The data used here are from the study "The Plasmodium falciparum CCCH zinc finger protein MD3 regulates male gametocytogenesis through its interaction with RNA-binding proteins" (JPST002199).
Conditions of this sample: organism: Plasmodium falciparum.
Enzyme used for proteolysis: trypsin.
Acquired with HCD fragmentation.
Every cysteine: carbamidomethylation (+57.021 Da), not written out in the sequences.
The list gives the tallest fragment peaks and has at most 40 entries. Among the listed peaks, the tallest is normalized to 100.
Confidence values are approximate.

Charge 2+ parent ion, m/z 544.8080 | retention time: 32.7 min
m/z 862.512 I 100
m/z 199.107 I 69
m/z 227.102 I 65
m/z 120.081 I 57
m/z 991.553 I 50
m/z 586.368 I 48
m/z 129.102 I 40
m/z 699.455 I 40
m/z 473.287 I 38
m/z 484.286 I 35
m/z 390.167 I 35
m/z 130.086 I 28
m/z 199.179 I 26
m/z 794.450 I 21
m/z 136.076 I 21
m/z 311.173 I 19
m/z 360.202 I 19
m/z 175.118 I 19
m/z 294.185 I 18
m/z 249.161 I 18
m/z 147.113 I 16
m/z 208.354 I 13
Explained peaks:
136.076  imm(Y)
175.118  y1
199.107  a2
227.102  b2
360.202  y3
390.167  b3
473.287  y4
586.368  y5
699.455  y6
862.512  y7
991.553  y8
Leading candidate: PEYLLLGQR
Chance of being right: 0.99
Other contenders: none
Mods: none | Theoretical neutral mass: 1087.6026 Da | Precursor error: -1.1 ppm | Matched intensity: 63% | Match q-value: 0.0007 | Precursor neutral mass: 1087.601 Da | Specificity: one end was not made by the enzyme | Residues whose order the peaks leave open: G7-Q8